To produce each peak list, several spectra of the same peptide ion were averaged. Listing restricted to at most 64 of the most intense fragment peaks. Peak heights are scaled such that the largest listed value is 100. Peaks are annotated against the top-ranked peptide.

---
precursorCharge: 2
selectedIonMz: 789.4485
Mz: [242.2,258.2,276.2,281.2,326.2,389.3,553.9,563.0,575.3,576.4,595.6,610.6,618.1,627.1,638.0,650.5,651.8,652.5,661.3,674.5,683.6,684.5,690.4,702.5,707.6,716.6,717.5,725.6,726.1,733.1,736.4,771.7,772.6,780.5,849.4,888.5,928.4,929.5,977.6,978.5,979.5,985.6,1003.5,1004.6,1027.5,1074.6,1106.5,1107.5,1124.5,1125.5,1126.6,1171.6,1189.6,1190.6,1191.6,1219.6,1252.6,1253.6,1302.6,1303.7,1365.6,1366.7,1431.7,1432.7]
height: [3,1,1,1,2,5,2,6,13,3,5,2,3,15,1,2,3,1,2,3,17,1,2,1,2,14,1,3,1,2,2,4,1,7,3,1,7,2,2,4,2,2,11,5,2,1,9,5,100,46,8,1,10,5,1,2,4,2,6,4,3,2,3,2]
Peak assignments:
mz,ion
389.3,y3+ +IEK
575.3,y5+ +AD
690.4,y6+ +D
928.4,y8+ +HT
1027.5,y9+ +V
1124.5,y10+ +P
1252.6,y11+ +K
627.1,y11++
1365.6,y12+ +L
683.6,y12++
733.1,y13++ +V
326.2,b3+ +IVL
650.5,b6+ +KPV
888.5,b8+ +HT
1003.5,b9+ +D
1074.6,b10+ +A
1189.6,b11+ +D
1302.6,b12+ +I
651.8,b12++
1431.7,b13+ +E
716.6,b13++
1106.5,y10-H2O+
1171.6,b11-H2O+
780.5,precursor-H2O++
576.4,y5+ M+1
929.5,y8+ M+1
1004.6,b9+ M+1
1125.5,y10+ M+1
1190.6,b11+ M+1
1253.6,y11+ M+1
1303.7,b12+ M+1
1366.7,y12+ M+1
1432.7,b13+ M+1
Candidate sequences:
  IVLKPVHTDADIEK 99%
Modified residues: none; Molecular formula: C71H120N18O22; Theoretical neutral mass: 1576.8825 Da; Matched intensity: 80%

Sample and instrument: The sample is from Gallus gallus. The spectra were recorded with CID fragmentation. Fragments were measured at unit resolution, so match them within 0.5 m/z.